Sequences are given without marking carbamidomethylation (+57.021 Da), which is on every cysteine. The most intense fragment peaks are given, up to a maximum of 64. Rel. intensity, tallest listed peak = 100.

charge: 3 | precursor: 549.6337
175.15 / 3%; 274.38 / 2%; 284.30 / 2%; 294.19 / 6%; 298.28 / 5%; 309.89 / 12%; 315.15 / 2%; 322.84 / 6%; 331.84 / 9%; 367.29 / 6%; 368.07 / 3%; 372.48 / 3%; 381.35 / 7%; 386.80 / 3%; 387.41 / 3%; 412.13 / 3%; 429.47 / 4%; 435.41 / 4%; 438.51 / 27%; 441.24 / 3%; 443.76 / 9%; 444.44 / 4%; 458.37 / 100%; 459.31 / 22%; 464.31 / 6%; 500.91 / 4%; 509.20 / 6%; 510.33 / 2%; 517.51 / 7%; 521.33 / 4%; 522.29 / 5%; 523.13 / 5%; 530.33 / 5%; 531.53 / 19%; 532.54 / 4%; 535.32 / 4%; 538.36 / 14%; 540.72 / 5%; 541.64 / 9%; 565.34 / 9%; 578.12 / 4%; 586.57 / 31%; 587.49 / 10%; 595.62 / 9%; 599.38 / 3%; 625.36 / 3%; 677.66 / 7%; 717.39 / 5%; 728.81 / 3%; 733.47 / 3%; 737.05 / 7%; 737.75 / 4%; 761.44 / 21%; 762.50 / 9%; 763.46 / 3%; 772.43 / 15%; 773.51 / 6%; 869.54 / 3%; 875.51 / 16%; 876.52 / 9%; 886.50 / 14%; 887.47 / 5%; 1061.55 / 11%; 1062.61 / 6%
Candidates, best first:
- HRVATPVNWKPGER, 99%
Molecular formula: C73H115N25O19
Explained intensity: 69%
Cleavages seen: 9 of 13
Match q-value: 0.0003
Observed mass: 1645.879 Da
Fragment ions: y(1) 175.15 | b(2) 294.19 | b(6)^2 331.84 | b(7)^2 381.35 | b(8)^2 438.51 | y(4)-NH3 441.24 | y(7)^2 443.76 | y(4) 458.37 | y(4) 13C 459.31 | b(4) 464.31 | b(9)^2 531.53 | y(9)^2 541.64 | b(5) 565.34 | b(10)-H2O^2 or y(5) 586.57 | b(10)^2 595.62 | b(13)^2 737.05 | b(7) 761.44 | b(7) 13C 762.50 | y(6) 772.43 | y(6) 13C 773.51 | b(8) 875.51 | b(8) 13C 876.52 | y(7) 886.50 | y(7) 13C 887.47 | b(9) 1061.55 | b(9) 13C 1062.61

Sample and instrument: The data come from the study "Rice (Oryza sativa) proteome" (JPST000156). Sample from Oryza sativa. Shotgun proteogenomics of undifferentiated cultured rice cells to build a proteome database that maps peptides to the rice genome and finds novel gene features. Tryptic digests were analysed unfractionated or after strong cation exchange or isoelectric focusing fractionation. The sample: material: undifferentiated cultured cells; extract: tryptic digest. The protease here was trypsin. The peptides were measured on LTQ Orbitrap. MS2 resolution: low (0.5 m/z tolerance).